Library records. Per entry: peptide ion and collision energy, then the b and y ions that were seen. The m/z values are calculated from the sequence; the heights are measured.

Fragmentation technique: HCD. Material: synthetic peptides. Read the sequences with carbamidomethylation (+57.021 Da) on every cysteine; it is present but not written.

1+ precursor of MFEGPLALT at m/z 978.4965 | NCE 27
	279.116: 9 <b2>
	304.187: 2 <y3>
	408.159: 5 <b3>
	465.180: 11 <b4>
	514.324: 34 <y5>
	562.233: 5 <b5>
	571.345: 21 <y6>
	675.317: 31 <b6>
	700.388: 14 <y7>
	746.354: 100 <b7>
	847.456: 3 <y8>
	859.438: 54 <b8>

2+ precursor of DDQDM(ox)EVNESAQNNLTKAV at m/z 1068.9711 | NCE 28
	231.061: 13 <b2>
	317.218: 63 <y3>
	359.120: 22 <b3>
	418.266: 69 <y4>
	474.147: 42 <b4>
	531.350: 22 <y5>
	621.182: 39 <b5>
	645.393: 29 <y6>
	750.225: 76 <b6>
	759.436: 44 <y7>
	849.293: 63 <b7>
	887.495: 34 <y8>
	953.944: 5 <y17++>
	958.532: 43 <y9>
	963.336: 10 <b8>
	1045.564: 72 <y10>
	1092.379: 33 <b9>
	1174.606: 35 <y11>
	1179.411: 7 <b10>
	1250.448: 4 <b11>
	1288.649: 100 <y12>
	1387.718: 25 <y13>
	1516.760: 5 <y14>

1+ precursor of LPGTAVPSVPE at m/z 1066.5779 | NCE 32
	211.144: 2 <b2>
	245.113: 100 <y2>
	268.166: 3 <b3>
	344.182: 9 <y3>
	369.213: 5 <b4>
	440.250: 30 <b5>
	528.266: 41 <y5>
	539.319: 71 <b6>
	627.335: 4 <y6>
	636.372: 4 <b7>
	723.404: 14 <b8>
	822.472: 26 <b9>
	953.494: 3 <y10>

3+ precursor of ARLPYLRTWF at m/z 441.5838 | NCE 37
	166.086: 43 <y1>
	219.645: 2 <b4++>
	228.146: 46 <b2>
	341.230: 100 <b3>
	352.166: 2 <y2>
	435.769: 37 <b7++>
	438.282: 4 <b4>
	486.293: 15 <b8++>
	579.333: 4 <b9++>
	601.346: 32 <b5>
	609.314: 27 <y4>
	714.430: 8 <b6>
	722.398: 37 <y5>
	885.462: 8 <y6>
	971.578: 2 <b8>

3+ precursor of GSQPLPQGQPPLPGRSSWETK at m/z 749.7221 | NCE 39
	145.061: 8 <b2>
	147.113: 19 <y1>
	248.160: 27 <y2>
	273.119: 12 <b3>
	370.172: 17 <b4>
	377.203: 4 <y3>
	483.256: 2 <b5>
	524.265: 13 <y9++>
	563.282: 2 <y4>
	580.807: 2 <y10++>
	629.333: 14 <y11++>
	650.314: 3 <y5>
	677.859: 54 <y12++>
	737.346: 3 <y6>
	770.399: 3 <y14++>
	834.429: 3 <y15++>
	882.955: 9 <y16++>
	893.448: 2 <y7>
	950.469: 6 <y8>
	1047.522: 52 <y9>
	1087.553: 2 <b11>
	1160.606: 7 <y10>
	1257.659: 33 <y11>
	1354.711: 100 <y12>
	1539.791: 15 <y14>
	1764.903: 2 <y16>

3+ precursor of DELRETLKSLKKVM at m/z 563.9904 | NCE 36
	150.058: 100 <y1>
	245.077: 20 <b2>
	249.127: 35 <y2>
	253.162: 2 <y4++>
	309.704: 2 <y5++>
	322.156: 1 <b5++>
	353.220: 25 <y6++>
	358.161: 1 <b3>
	372.680: 6 <b6++>
	377.222: 22 <y3>
	417.267: 16 <y7++>
	473.810: 2 <y8++>
	493.269: 3 <b8++>
	505.317: 34 <y4>
	524.333: 4 <y9++>
	536.785: 20 <b9++>
	593.327: 8 <b10++>
	618.401: 6 <y5>
	643.305: 9 <b5>
	657.375: 27 <b11++>
	666.905: 2 <y11++>
	705.433: 20 <y6>
	721.422: 29 <b12++>
	723.447: 4 <y12++>
	744.352: 23 <b6>
	770.956: 23 <b13++>
	833.528: 6 <y7>
	857.436: 32 <b7>
	985.531: 10 <b8>
	1072.563: 2 <b9>
	1185.647: 2 <b10>